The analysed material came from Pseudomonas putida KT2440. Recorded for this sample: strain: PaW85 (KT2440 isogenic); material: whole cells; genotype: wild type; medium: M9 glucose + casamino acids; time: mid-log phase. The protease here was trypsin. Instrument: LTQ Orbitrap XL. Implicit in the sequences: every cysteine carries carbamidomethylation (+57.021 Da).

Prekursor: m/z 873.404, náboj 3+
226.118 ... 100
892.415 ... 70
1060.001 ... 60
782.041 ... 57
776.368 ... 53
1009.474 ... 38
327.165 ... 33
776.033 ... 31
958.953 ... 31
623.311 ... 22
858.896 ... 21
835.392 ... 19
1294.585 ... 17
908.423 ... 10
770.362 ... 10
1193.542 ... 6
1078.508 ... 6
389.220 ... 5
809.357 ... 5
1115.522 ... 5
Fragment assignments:
y(3)	389.220
y(5)	623.311
y(7)	835.392
y(8)	892.415
y(10)	1078.508
y(11)	1193.542
y(12)	1294.585
y(15)(2+)	809.357
y(16)(2+)	858.896
y(17)(2+)	908.423
y(18)(2+)	958.953
y(19)(2+)	1009.474
y(20)(2+)	1060.001
y(22)(3+)	782.041
PQ internal	226.118
PQT internal	327.165
Peptide call: (pyro)-QYPQTTTVVEGHTDSVGPDAYNQK - 0.99
Mods: cyclisation to pyroglutamate on the N-terminus
Molecular formula: C113H168N30O42
Cleavages seen: 14 of 23
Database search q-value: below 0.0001
Protein: Outer membrane porin F (oprF, Q88L46)
Measured neutral mass: 2617.190 Da
Order taken from the database: Q1-Y2, P3-Q4, E10-H12, S15-V16, P18-D19, A20-Y21, N22-K24